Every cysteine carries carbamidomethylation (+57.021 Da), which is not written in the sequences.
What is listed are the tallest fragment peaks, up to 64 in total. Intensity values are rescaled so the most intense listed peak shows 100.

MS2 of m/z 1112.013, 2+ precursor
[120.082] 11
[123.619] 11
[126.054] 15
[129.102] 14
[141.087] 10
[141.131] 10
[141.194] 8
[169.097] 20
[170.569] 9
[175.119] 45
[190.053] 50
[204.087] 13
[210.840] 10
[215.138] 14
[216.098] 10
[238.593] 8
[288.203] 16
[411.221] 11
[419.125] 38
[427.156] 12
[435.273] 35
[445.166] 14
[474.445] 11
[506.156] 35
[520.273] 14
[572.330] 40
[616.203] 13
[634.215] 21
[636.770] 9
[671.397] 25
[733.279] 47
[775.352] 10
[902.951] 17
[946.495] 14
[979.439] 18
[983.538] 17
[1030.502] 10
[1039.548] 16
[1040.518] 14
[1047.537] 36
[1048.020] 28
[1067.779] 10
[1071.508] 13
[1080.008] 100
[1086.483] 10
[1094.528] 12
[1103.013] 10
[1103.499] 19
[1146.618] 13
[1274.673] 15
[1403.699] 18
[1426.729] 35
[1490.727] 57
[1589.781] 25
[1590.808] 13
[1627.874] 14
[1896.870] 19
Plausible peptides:
1) (+42.01)-M(+15.99)NDSQVSEQVTQM(+15.99)VHFIR, 0.99
PTMs: acetylation on the N-terminus, oxidation on M1 and oxidation on M13
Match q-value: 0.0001
Explained peaks:
immonium F 120.082
y1 175.119
b1 190.053
internal-SQ 216.098
y2 288.203
b3 419.125
y3 435.273
internal-NDSQ 445.166
b4 506.156
y4 572.330
b5-H2O 616.203
b5 634.215
y5 671.397
b6 733.279
y15^2 902.951
y7 946.495
y8-CH4SO 983.538
y8-NH3 1030.502
y8 1047.537
precursor-CH4SO^2 1080.008
precursor-H2O^2 1103.013
precursor-NH3^2 1103.499
y9 1146.618
y10 1274.673
y11 1403.699
y12 1490.727
y13 1589.781

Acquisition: The analysed material came from Marchantia polymorpha. The digestion used trypsin. Tandem mass spectra were obtained on Q Exactive Plus by means of HCD fragmentation.